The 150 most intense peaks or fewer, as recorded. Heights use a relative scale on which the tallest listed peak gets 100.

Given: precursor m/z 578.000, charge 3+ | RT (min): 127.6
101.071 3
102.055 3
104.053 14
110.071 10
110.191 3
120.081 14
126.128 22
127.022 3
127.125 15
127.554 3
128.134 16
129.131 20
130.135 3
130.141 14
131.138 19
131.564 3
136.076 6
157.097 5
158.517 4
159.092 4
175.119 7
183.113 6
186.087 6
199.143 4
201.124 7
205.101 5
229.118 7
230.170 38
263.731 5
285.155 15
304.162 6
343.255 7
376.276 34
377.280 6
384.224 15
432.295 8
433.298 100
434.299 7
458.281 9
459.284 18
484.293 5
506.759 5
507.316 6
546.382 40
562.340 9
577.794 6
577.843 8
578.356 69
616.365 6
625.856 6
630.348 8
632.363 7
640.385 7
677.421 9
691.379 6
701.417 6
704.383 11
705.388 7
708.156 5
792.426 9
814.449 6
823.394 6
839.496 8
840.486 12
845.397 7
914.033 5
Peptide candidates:
1) VGQVVLSGVDTMLGK[+229.1629]: almost certain
Modified residues: a TMT 6/10/11-plex tag on K15
Formula: C73[13C]4H135N18[15N]O23S
Calculated monoisotopic mass: 1730.9803 Da
Explained intensity: 55%
Cleavages seen: 8 of 14
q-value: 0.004
Protein match: Perilipin (PLIN3, A0ABI8AS21)
Protein positions: 191-205
Protein's organism: Felis catus
Measured neutral mass: 1730.978 Da
Fragment assignments: 433.298 y2+, 546.382 y3+, 230.170 intact tag, 376.276 y1+, 126.128 tag reporter, 129.131 tag reporter, 131.138 tag reporter, 128.134 tag reporter, 285.155 b3+, 127.125 tag reporter, 384.224 b4+, 104.053 immonium M, 130.141 tag reporter, 677.421 y4+, 839.496 b9+, 434.299 y2+ isotope, 201.124 LS internal, 183.113 LS-H2O internal, 377.280 y1+ isotope, 186.087 GQ internal, 157.097 b2+, 199.143 VV internal, 101.071 immonium Q, 130.135 tag reporter

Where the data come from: Sampled organism(s): Felis catus. Conditions of this sample: material: kidney medulla. The sample was digested using trypsin. Acquisition was done on Orbitrap Fusion Lumos.